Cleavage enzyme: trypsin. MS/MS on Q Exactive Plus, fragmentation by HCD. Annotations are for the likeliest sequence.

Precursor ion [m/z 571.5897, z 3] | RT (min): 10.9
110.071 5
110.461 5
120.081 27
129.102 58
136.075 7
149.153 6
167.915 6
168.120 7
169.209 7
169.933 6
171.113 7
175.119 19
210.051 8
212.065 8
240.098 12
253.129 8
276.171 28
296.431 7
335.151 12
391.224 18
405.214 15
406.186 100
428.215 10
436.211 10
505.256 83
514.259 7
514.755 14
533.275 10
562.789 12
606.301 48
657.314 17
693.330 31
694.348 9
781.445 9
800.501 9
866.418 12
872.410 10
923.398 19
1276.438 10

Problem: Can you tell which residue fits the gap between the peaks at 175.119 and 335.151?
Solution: The gap amounts to 160.032; the matching residue is cysteine (C) with carbamidomethylation at residue mass 160.031.

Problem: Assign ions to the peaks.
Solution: [(175.12, "y1"), (335.15, "y2"), (406.19, "y3"), (505.26, "y4"), (253.13, "y4++"), (606.30, "y5"), (693.33, "y6"), (923.40, "y8"), (276.17, "b2"), (405.21, "b3"), (533.28, "b4"), (171.11, "int VA"), (120.08, "Imm-F")]

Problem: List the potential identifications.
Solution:
1. FKEQEQDDSTVAC(+57.02)R	near certain

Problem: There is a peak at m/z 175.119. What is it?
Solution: The identity of the m/z 175.119 peak is y1: the last residue (R), charge 1+.

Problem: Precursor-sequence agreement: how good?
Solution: From the calculated m/z, 571.5897, an error of +0.1 ppm follows.